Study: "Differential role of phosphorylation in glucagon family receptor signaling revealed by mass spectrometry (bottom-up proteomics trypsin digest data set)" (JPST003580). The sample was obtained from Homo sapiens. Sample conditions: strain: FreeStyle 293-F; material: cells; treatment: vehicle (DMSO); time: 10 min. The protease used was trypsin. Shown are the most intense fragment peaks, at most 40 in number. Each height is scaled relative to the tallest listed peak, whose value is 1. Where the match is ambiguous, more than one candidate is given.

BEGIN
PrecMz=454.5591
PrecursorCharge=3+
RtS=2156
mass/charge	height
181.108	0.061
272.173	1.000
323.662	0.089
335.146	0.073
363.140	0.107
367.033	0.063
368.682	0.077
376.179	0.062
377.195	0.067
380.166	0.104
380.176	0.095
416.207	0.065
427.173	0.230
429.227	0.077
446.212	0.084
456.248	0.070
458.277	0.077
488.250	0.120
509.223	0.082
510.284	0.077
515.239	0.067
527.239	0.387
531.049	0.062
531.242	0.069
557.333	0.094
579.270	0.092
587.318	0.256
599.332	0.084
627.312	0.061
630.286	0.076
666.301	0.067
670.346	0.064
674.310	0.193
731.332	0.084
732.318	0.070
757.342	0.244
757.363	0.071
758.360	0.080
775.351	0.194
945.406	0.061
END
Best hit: (+57.02)-ANHFFTVTDPR
Est. probability: 0.55
Lower-ranked matches: ANH(+57.02)FFTVTDPR, probability 0.15; another sequence or form, probability 0.30
The peaks do not settle the modification site.
Measured neutral mass: 1360.655 Da
Peak assignments for the first candidate:
- y2+, 272.173
- b3-NH3+, 363.140
- b3+, 380.166
- y4+, 488.250
- b4-H2O+, 509.223
- b4+, 527.239
- y5+, 587.318
- y6-H2O+, 670.346
- b5+, 674.310
- b6-H2O+, 757.342
- b6+, 775.351